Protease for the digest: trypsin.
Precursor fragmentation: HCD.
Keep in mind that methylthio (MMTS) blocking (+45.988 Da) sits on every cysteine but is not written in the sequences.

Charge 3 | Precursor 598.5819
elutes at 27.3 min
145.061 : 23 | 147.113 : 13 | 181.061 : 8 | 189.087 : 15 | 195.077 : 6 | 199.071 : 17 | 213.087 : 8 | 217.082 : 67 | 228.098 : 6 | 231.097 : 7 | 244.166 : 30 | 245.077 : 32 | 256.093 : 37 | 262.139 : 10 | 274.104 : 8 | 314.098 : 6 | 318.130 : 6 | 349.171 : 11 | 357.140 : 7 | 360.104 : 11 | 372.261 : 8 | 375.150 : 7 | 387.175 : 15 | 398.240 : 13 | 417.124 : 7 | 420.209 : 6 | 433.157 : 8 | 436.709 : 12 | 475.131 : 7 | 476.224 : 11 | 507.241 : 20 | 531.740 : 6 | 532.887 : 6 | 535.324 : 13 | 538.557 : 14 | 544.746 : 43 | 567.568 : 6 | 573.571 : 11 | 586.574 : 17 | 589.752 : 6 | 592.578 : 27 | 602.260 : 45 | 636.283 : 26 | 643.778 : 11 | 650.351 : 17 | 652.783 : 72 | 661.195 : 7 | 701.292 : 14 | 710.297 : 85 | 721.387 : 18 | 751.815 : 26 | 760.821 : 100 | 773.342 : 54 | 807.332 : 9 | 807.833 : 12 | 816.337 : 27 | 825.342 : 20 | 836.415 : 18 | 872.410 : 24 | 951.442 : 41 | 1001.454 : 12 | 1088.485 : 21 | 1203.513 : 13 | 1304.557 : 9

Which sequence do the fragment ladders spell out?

From precursor m/z 598.5819 and charge 3+, the neutral mass comes to 1792.724 Da.

Starting from water plus a proton (19.018), the y series reads from the C-terminus:
y1 147.113: +128.095 = K
y2 262.139: +115.026 = D
y3 349.171: +87.032 = S
y4 420.209: +71.038 = A
y5 507.241: +87.032 = S
y6 636.283: +129.042 = E
y7 773.342: +137.059 = H
y8 872.410: +99.068 = V
y9 1001.454: +129.044 = E
y10 1088.485: +87.031 = S
y11 1203.513: +115.028 = D
y12 1304.557: +101.044 = T
Subtracting the last y ion from MH+: 489.17 = a gap that this step does not resolve

From a start of one proton (1.007), the b ions read from the N-terminal end:
b2 145.061: +144.054 = possibly G + S (order not shown)
b3 274.104: +129.043 = E
b4 375.150: +101.046 = T

Across the two ladders, b 375.150 to the complement of y 1304.557: 115.03 = D

From these steps alone: [gap 144.054]ETDTDSEVHESASDK.

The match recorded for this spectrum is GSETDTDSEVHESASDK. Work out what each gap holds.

Gap 144.054 -> GS (144.053)
Calculated mass 1792.724 Da; observed 1792.724 Da.

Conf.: very high, 99%
Fragment assignments: b2+ 145.061, y1+ 147.113, int SE-CO 189.087, int SE-H2O 199.071, int ET-H2O 213.087, int SE 217.082, int ET 231.097, b3-H2O+ 256.093, y2+ 262.139, b3+ 274.104, int SET 318.130, y3+ 349.171, b4-H2O+ 357.140, b4+ 375.150, y7++ 387.175, y4+ 420.209, int SETD 433.157, y8++ 436.709, y5+ 507.241, y10++ 544.746, precursor-H2O+++ 592.578, y11++ 602.260, y6+ 636.283, y12-H2O++ 643.778, y12++ 652.783, y13-H2O++ 701.292, y13++ 710.297, y14-H2O++ 751.815, y14++ 760.821, y7+ 773.342, y15-H2O++ 816.337, y15++ 825.342, y8+ 872.410, y9+ 1001.454, y10+ 1088.485, y11+ 1203.513, y12+ 1304.557